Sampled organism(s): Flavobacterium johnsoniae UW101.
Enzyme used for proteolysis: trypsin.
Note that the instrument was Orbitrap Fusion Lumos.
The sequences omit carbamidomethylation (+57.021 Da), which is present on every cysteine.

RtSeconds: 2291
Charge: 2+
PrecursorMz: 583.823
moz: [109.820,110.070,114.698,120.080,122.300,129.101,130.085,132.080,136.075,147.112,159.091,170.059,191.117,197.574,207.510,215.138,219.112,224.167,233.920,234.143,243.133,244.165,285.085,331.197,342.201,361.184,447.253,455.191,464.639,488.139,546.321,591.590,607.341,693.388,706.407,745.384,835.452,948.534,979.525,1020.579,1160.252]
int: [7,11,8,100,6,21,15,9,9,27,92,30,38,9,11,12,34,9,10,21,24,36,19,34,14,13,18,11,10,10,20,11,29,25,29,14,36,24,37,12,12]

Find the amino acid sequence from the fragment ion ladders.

Given a precursor m/z of 583.823 and a charge of 2+, the neutral mass equals 1165.631 Da.

With water plus a proton (19.018) as the starting point, the y ladder from the C-terminus reads:
y1 147.112: +128.094 = K
y2 244.165: +97.053 = P
y3 331.197: +87.032 = S
y5 607.341: +276.144 = a mass that would fit L/I + Y
y6 706.407: +99.066 = V
y7 835.452: +129.045 = E
y8 948.534: +113.082 = L/I
MH+ exceeds the last y ion by 218.10, corresponding to a mass that would fit A + F

Sequence with mass gaps: [218.10 Da]LEV[276.144 Da]SPK. Any L could be I.

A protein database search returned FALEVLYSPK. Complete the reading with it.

FA weighs 218.106, for the gap of 218.10.
LY weighs 276.147, for the gap of 276.144.
Total: 1165.638 Da calculated, 1165.631 Da from the precursor.

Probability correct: 99%
Interpreted peaks: y1 147.112, y2 244.165, y3 331.197, y5 607.341, y6 706.407, y7 835.452, y8 948.534, b2 219.112, y1-H2O 129.101, y1-NH3 130.085, a2 191.117, internal-LE-CO 215.138, internal-LE 243.133, internal-LEV 342.201, Imm-F 120.080, Imm-Y 136.075